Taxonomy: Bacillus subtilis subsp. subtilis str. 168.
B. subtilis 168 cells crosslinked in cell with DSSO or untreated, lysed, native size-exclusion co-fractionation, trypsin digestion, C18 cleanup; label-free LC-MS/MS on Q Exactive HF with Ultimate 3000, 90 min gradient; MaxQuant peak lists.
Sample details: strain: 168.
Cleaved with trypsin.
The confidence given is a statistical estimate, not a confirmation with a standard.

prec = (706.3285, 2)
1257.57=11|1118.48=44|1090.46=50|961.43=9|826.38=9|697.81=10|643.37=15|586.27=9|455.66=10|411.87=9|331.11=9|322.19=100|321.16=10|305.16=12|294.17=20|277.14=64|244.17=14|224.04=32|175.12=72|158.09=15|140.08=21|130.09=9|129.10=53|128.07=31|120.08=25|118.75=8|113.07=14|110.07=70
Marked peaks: 175.12: y1+ +R | 322.19: y2+ +F | 826.38: y6+ | 1118.48: y8+ +YE | 294.17: b2+ +HR | 586.27: b4+ +YE | 961.43: b7+ +FNN | 1090.46: b8+ +E | 158.09: y1-NH3+ | 305.16: y2-NH3+ | 1257.57: y9-NH3+ | 277.14: b2-NH3+ | 697.81: p-NH3++ | 110.07: H immonium | 120.08: F immonium
Top hit: HRYEFNNEFR
Certainty: very strong
Molecular formula: C63H86N20O18
Precursor mass error: -0.3 ppm
Matched intensity: 69%
Backbone bonds with an ion: 5 of 9
Organism: Bacillus subtilis
Precursor neutral mass: 1410.642 Da